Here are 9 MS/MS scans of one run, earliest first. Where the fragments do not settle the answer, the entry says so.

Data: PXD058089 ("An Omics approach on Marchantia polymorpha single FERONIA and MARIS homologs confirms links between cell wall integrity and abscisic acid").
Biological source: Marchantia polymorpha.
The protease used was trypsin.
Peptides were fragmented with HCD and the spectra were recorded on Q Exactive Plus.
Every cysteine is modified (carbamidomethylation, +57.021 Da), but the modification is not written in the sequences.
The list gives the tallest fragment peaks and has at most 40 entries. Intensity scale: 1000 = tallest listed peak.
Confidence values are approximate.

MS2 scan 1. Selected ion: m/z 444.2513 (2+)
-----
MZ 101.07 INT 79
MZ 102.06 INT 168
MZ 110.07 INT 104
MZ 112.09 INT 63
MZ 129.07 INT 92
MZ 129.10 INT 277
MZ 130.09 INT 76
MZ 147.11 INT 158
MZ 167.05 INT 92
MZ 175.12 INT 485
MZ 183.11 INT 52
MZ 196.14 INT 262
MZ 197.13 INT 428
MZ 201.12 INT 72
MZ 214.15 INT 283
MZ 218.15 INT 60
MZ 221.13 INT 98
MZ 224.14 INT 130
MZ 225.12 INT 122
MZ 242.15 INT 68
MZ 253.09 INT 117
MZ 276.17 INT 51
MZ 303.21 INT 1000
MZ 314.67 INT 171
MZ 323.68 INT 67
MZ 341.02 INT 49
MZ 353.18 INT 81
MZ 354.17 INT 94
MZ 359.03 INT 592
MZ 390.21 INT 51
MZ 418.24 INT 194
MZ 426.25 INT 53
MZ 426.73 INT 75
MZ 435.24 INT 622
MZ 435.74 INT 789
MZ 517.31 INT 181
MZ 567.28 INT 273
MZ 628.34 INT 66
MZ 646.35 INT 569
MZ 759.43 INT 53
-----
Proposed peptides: {"QIEVDKR": "98%"}
Molecular formula: C37H66N12O13
Error: +0.9 ppm
Organism: Marchantia polymorpha
What each peak is: y2 = 303.21, parent-NH3++ = 435.74, parent-H2O++ = 435.24, y5 = 646.35, y1 = 175.12, a2 = 214.15, b5-H2O = 567.28, y3 = 418.24, y4 = 517.31, y5-H2O++ = 314.67, immonium E = 102.06, b2-H2O = 224.14, b2-NH3 = 225.12, b3-NH3 = 354.17, b3-H2O = 353.18, a1 = 101.07, b2 = 242.15, y5++ = 323.68, y5-H2O = 628.34, immonium R-NH3 = 112.09, y6 = 759.43

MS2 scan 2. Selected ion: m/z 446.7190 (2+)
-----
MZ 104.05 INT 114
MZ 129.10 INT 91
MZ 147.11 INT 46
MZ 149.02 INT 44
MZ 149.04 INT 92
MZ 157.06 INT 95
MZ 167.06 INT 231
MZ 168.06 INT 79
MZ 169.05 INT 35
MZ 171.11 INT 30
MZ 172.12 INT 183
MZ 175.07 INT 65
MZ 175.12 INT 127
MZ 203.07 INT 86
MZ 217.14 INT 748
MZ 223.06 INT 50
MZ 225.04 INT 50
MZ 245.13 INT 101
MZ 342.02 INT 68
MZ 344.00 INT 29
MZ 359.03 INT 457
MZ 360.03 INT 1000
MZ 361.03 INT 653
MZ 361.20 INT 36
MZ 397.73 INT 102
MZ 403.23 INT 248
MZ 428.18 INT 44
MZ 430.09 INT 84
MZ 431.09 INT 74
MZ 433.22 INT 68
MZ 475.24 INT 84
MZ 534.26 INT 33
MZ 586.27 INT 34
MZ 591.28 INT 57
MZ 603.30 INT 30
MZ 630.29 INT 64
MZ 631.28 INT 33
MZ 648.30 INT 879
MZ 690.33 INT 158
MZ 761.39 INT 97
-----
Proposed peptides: {"MIGGTGGSGR": "98%"}
Molecular formula: C34H61N13O13S
Error: +0.2 ppm
Organism: Marchantia polymorpha
What each peak is: y8 = 648.30, a2 = 217.14, y1 = 175.12, immonium M = 104.05, b2 = 245.13, y9 = 761.39, y5 = 433.22, y8-H2O = 630.29, y7 = 591.28, y6 = 534.26, y8-NH3 = 631.28

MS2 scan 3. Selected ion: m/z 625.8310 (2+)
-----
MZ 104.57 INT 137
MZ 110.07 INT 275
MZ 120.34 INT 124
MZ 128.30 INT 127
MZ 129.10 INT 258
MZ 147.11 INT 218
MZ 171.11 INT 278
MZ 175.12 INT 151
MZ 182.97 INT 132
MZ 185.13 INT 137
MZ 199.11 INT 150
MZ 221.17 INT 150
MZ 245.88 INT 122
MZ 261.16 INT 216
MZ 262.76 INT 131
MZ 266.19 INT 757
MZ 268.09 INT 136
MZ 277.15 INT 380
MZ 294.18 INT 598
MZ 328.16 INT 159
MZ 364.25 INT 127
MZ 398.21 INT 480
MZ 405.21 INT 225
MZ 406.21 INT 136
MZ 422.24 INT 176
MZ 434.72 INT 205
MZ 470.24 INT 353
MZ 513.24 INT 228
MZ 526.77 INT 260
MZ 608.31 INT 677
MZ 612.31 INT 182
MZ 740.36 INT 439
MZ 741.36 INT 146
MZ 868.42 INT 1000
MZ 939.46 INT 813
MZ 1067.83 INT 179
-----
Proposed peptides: unknown

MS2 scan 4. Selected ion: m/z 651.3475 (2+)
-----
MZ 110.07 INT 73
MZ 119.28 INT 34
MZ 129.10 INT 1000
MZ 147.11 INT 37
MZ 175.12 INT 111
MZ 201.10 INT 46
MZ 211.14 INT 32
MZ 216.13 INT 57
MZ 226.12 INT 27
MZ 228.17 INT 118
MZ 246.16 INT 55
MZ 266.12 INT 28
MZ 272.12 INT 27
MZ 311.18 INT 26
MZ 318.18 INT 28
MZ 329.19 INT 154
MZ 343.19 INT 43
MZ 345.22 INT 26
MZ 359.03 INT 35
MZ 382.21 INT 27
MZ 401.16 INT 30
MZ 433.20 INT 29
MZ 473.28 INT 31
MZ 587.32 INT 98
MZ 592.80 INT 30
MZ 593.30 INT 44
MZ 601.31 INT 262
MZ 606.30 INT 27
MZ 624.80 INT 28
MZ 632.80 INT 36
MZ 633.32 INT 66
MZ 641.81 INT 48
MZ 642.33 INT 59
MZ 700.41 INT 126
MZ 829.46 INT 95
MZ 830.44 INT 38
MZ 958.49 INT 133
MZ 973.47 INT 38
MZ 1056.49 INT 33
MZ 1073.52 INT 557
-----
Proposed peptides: unidentified

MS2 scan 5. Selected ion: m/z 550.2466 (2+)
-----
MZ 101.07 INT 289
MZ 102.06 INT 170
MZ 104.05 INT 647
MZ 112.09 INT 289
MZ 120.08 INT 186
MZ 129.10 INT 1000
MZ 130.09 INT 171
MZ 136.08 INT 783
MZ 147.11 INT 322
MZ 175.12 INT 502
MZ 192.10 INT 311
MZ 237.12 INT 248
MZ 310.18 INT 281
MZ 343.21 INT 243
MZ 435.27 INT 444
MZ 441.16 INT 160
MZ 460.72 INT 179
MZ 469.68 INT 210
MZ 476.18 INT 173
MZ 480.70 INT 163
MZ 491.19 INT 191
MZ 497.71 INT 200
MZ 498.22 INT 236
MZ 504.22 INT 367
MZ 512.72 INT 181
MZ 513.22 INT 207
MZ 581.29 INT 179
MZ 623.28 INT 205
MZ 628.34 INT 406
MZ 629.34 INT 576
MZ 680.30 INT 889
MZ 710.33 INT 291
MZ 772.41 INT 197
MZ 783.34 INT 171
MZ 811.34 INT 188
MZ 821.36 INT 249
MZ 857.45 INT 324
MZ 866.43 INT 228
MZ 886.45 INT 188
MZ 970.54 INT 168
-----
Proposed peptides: no reliable match

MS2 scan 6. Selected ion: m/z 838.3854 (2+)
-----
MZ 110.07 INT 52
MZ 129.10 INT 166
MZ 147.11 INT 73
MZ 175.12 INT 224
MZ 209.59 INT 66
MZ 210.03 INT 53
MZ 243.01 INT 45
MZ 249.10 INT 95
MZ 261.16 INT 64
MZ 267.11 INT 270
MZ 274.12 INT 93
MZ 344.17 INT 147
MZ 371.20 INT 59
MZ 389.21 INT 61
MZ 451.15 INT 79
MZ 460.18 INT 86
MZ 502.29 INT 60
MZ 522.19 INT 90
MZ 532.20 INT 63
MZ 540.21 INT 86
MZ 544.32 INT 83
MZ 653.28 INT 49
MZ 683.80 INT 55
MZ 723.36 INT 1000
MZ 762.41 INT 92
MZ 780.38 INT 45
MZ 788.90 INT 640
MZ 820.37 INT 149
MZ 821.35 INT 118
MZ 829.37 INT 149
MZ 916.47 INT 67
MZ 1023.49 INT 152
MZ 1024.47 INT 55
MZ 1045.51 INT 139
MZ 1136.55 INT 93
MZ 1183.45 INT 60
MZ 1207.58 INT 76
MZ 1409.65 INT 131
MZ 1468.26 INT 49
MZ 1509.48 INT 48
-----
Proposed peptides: {"EHSDALCTPYLQNK": "90%"}
Molecular formula: C71H110N20O25S
Error: -6.5 ppm
What each peak is: b2 = 267.11, y1-H2O = 129.10, y8 = 1023.49, parent-H2O++ = 829.37, y12 = 1409.65, b2-H2O = 249.10, y6 = 762.41, b5-H2O = 522.19, b5 = 540.21, b4-H2O = 451.15, y1 = 147.11, y2 = 261.16, y3 = 389.21, y4 = 502.29, y3-H2O = 371.20, immonium H = 110.07, b6 = 653.28

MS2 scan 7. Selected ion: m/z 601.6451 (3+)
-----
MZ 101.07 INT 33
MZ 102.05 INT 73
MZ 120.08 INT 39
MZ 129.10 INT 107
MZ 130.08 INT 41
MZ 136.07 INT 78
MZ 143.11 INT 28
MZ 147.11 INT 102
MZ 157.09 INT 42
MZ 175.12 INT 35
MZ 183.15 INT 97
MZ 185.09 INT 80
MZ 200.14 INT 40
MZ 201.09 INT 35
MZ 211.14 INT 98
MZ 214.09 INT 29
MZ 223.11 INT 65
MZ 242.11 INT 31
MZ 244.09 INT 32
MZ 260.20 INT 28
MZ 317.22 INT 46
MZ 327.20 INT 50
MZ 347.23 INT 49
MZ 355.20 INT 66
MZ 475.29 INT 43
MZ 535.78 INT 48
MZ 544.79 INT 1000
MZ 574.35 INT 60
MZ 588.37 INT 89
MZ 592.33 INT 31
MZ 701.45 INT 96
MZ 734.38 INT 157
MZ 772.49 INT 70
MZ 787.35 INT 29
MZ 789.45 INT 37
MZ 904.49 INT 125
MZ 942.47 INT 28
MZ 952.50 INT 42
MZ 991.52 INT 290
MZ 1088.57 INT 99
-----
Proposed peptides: unknown

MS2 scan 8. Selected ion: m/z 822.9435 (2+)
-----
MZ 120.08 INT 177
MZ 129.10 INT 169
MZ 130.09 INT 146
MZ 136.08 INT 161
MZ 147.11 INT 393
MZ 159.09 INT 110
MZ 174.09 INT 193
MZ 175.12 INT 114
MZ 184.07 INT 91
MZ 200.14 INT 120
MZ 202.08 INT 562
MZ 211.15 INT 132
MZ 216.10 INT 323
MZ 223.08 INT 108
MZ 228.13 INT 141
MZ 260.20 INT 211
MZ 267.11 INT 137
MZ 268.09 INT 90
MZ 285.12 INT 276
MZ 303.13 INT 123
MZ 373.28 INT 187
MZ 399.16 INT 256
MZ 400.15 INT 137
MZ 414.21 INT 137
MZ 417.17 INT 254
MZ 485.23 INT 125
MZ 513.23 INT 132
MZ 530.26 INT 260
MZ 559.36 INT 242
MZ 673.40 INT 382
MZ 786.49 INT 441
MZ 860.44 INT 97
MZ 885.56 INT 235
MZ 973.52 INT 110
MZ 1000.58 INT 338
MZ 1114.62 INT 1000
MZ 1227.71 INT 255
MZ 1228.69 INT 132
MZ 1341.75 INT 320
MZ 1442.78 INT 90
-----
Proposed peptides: no reliable match

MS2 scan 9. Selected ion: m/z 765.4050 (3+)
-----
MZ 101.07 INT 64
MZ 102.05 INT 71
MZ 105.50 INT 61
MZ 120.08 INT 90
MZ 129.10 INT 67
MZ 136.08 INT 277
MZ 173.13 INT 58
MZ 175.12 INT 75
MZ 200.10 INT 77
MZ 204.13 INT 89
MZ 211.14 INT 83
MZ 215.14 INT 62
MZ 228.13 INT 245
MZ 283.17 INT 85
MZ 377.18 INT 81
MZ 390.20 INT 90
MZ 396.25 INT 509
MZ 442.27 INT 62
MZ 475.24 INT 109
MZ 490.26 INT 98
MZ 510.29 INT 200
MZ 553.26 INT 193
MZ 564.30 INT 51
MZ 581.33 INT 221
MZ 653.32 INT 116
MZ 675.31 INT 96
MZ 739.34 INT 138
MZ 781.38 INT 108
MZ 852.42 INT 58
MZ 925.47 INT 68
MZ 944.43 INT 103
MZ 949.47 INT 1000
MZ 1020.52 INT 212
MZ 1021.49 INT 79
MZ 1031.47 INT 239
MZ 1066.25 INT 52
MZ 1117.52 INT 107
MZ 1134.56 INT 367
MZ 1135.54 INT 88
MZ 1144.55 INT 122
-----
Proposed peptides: none found